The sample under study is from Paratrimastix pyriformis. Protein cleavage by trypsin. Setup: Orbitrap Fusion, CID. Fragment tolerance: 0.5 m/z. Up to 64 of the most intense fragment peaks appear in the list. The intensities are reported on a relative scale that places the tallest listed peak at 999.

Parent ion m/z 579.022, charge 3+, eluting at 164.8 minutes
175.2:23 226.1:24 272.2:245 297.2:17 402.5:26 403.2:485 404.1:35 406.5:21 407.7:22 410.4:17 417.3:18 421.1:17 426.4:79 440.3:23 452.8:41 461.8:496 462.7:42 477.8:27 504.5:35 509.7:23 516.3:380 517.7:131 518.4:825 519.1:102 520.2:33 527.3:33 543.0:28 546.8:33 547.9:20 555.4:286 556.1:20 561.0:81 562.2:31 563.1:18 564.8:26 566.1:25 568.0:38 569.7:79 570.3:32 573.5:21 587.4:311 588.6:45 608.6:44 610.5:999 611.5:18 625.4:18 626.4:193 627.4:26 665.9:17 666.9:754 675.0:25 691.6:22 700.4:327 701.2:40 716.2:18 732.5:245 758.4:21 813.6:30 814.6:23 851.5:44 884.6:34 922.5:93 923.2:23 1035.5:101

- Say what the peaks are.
  - y1 +R, 175.2
- y2 +P, 272.2
- y3 +M, 403.2
- y4 +L, 516.3
- y5 +A, 587.4
- y6 +I, 700.4
- y7 +I, 813.6
- y8 +A, 884.6
- y10(2+) +PQ, 555.4
- b2 +[TMT6plex]-PL, 440.3
- b3 +S, 527.3
- b4 +V, 626.4
- b6 +PQ, 851.5
- b7 +A, 922.5
- b7(2+), 461.8
- b8 +I, 1035.5
- b8(2+), 518.4
- b10(2+) +IA, 610.5
- b11(2+) +L, 666.9
- b12(2+) +M, 732.5
- y5-17, 570.3
- b7-18(2+), 452.8
- y3 13C, 404.1
- b4 13C, 627.4
- y6 13C, 701.2

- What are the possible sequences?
  - [TMT6plex]-PLSVPQAIIALMPR, probability 0.99

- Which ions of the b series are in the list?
  b2, b3, b4, b6, b7, b8, b10, b11 and b12.

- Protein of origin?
  ornithine carbamoyltransferase (PAPYR_676, M4QW99), residues 219 to 232.

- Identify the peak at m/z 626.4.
  The peak at m/z 626.4 comes from b4, that is, the first 4 residues (PLSV), charge 1+.